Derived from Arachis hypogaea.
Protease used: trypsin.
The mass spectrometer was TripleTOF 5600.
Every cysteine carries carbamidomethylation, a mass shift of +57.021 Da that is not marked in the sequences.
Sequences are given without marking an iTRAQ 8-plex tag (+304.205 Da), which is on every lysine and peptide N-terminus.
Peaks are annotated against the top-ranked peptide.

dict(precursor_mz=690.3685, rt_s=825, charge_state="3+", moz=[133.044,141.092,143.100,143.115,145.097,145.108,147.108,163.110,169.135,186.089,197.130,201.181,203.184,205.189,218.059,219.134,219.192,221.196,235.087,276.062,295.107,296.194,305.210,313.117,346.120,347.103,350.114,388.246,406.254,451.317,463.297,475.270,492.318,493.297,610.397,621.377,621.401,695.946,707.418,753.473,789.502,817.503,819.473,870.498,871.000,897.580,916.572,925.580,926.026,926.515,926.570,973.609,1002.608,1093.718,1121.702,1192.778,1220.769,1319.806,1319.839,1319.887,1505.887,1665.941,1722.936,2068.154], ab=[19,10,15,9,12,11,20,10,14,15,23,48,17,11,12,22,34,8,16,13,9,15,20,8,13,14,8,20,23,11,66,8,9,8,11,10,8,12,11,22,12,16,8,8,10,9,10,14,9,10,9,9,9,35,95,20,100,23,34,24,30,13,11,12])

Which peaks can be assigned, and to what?
  219.134 y2
  406.254 b1
  493.297 b2
  925.580 b3
  463.297 b3²⁺
  1121.702 b5
  1220.769 b6
  1319.839 b7
  695.946 b8²⁺
  1505.887 b9
  753.473 b9²⁺
  1665.941 b10
  1722.936 b11
  926.026 b12²⁺
  475.270 b2-H2O
  897.580 a3
  1093.718 a5
  1192.778 a6
  169.135 internal PV-CO
  186.089 internal GQ
  197.130 internal PV
  218.059 internal CG
  276.062 internal DC
  296.194 internal PVV
  346.120 internal CGQ
  347.103 internal ADC
  133.044 imm C(cam)
  305.210 cleaved tag
  926.515 b12²⁺ 13C
  926.570 b3 13C

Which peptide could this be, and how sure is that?
  TSKPVVVADCGQLS, probability 99%

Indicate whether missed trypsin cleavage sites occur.
None.